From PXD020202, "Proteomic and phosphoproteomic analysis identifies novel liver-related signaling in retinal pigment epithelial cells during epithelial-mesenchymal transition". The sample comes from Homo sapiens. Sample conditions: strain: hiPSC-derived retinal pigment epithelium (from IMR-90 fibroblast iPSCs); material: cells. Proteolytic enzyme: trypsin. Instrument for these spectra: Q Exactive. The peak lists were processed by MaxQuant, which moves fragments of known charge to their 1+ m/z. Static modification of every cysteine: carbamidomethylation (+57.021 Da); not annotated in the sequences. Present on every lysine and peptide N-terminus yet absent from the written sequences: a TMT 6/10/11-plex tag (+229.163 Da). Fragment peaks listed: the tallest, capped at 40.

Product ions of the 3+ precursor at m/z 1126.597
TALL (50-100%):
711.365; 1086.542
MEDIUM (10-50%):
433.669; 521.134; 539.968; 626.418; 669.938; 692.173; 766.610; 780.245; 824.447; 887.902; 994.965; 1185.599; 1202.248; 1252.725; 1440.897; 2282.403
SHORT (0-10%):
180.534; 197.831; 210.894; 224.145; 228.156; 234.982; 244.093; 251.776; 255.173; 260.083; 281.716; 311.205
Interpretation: GNFYIFDVLDQDGNIVSPSEIQAHLK - 0.60; else another sequence or form - 0.40
Precursor neutral mass: 3376.769 Da
Explained peaks: 626.42 -> y3, 711.37 -> b4, 824.45 -> b5, 1086.54 -> b7, 244.09 -> internal DQ